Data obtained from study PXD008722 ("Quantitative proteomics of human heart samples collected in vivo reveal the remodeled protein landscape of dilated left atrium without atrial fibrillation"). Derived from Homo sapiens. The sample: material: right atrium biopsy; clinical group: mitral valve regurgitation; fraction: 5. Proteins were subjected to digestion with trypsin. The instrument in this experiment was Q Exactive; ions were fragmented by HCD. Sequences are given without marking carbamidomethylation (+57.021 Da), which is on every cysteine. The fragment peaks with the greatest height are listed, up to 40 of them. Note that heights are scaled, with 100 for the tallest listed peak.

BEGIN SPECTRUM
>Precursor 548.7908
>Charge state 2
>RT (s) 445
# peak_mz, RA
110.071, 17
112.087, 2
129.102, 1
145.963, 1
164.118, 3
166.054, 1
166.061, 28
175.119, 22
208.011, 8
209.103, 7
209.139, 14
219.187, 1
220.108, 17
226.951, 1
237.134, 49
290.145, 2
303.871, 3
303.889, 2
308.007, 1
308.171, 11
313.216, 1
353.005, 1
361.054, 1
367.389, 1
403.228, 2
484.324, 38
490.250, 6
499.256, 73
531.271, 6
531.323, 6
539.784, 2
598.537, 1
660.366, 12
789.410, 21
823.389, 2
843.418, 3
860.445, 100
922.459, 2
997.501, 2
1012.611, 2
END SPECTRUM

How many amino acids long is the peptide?
It has 9 residues.

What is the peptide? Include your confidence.
1. VHAEEKLDR (prob. 99%)

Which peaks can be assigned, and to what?
y1 (175.119), y2 (290.145), y3 (403.228), y4 (531.323), y5 (660.366), y6 (789.410), y7 (860.445), y8 (997.501), y8²⁺ (499.256), b2 (237.134), b3 (308.171), b8 (922.459), y7-NH3 (843.418), y8-H2O²⁺ (490.250), a2 (209.139), precursor-H2O²⁺ (539.784), HA internal (209.103), immonium H (110.071), immonium R-NH3 (112.087)

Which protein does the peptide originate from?
Transforming acidic coiled-coil-containing protein 2 (TACC2, O95359), residues 2879 to 2887.

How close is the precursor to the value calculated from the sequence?
The error is -0.2 ppm relative to the theoretical m/z of 548.7909.

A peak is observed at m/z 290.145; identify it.
You are looking at y2 at m/z 290.145, which corresponds to the last 2 residues (DR), charge 1+.